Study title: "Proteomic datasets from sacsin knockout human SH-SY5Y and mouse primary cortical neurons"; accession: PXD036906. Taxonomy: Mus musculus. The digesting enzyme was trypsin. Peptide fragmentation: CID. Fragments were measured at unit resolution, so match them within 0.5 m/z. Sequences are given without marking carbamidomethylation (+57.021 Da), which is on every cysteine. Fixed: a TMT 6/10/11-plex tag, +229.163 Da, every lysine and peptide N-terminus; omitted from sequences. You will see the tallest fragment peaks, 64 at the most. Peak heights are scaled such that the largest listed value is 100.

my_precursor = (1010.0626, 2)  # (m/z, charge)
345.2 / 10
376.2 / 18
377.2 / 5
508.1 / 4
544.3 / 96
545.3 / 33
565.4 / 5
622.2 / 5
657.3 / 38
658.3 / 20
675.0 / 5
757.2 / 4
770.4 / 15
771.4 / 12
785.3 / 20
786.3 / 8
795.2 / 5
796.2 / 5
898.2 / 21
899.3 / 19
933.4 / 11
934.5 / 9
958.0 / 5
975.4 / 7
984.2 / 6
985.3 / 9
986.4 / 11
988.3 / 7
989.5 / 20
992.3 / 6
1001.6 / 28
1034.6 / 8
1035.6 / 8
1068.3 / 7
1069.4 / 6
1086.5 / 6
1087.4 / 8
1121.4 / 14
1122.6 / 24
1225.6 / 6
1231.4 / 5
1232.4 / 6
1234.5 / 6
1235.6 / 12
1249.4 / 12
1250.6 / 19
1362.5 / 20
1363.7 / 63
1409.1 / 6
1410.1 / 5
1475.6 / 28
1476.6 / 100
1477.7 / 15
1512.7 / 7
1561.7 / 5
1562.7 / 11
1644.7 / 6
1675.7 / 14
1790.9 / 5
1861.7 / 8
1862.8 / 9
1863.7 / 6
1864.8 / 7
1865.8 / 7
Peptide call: DYGGYLSTYILPAK, confident
Modifications: only the fixed ones; Molecular formula: C90[13C]8H149N17[15N]2O26; Mass error: -1.2 ppm; Protein's organism: Mus musculus; Order not fixed by the main ion series: P12-A13
Labelled peaks:
345.2 / 10 b1
376.2 / 18 y1
377.2 / 5 y1+i
508.1 / 4 b2
544.3 / 96 y3
545.3 / 33 y3+i
565.4 / 5 ?
622.2 / 5 b4
657.3 / 38 y4
658.3 / 20 y4+i
675.0 / 5 ?
757.2 / 4 a5
770.4 / 15 y5
771.4 / 12 ?
785.3 / 20 b5
786.3 / 8 b5+i
795.2 / 5 ?
796.2 / 5 ?
898.2 / 21 b6
899.3 / 19 ?
933.4 / 11 y6
934.5 / 9 ?
958.0 / 5 ?
975.4 / 7 ?
984.2 / 6 ?
985.3 / 9 b7
986.4 / 11 ?
988.3 / 7 ?
989.5 / 20 ?
992.3 / 6 ?
1001.6 / 28 ?
1034.6 / 8 y7
1035.6 / 8 ?
1068.3 / 7 b8-H2O
1069.4 / 6 ?
1086.5 / 6 b8
1087.4 / 8 ?
1121.4 / 14 y8
1122.6 / 24 ?
1225.6 / 6 ?
1231.4 / 5 b9-H2O
1232.4 / 6 b9-NH3
1234.5 / 6 y9
1235.6 / 12 ?
1249.4 / 12 b9
1250.6 / 19 ?
1362.5 / 20 b10
1363.7 / 63 ?
1409.1 / 6 ?
1410.1 / 5 ?
1475.6 / 28 b11
1476.6 / 100 ?
1477.7 / 15 ?
1512.7 / 7 ?
1561.7 / 5 ?
1562.7 / 11 ?
1644.7 / 6 ?
1675.7 / 14 ?
1790.9 / 5 ?
1861.7 / 8 ?
1862.8 / 9 ?
1863.7 / 6 ?
1864.8 / 7 ?
1865.8 / 7 ?